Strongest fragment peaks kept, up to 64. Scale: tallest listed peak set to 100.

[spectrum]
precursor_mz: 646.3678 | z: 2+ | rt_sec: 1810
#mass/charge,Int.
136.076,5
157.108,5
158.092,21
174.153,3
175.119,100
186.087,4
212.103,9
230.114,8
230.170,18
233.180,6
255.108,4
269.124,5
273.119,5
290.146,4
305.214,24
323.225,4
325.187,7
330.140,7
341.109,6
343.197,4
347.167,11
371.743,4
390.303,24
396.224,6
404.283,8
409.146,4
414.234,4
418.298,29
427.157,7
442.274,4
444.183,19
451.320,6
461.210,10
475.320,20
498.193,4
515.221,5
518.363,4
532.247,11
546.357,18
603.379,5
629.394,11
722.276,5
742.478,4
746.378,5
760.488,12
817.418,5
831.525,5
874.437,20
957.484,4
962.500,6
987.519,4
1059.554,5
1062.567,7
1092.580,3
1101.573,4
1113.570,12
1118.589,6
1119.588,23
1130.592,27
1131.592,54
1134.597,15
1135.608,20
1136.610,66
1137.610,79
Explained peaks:
157.108 → y1-18
158.092 → y1-17
175.119 → y1
186.087 → internal AN
212.103 → internal GAT-18
230.114 → internal GAT
273.119 → y2-17
290.146 → y2
305.214 → intact tag
330.140 → y3-17
343.197 → internal GATL
347.167 → y3
390.303 → a1
418.298 → b1
444.183 → y4-17
461.210 → y4
475.320 → b2
515.221 → y5-17
518.363 → a3
532.247 → y5
546.357 → b3
629.394 → b4-18
742.478 → b5-18
746.378 → y7
760.488 → b5
817.418 → y8
831.525 → b6
874.437 → y9
Top candidate: (tmtpro)-LGATLANGDR (99%)
Theoretical neutral mass: 1290.7217 Da | Explained intensity: 47% | Protein match: PEX5-related protein (Pex5l, Q925N3) | Species: Rattus norvegicus

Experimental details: Organism of origin: Rattus norvegicus. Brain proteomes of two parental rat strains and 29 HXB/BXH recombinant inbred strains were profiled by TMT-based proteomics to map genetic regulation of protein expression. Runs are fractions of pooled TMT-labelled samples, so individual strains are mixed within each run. Experimental condition: material: whole brain. Peptides were produced with trypsin as the protease. The measurements used Orbitrap Fusion as the mass spectrometer and HCD for fragmentation.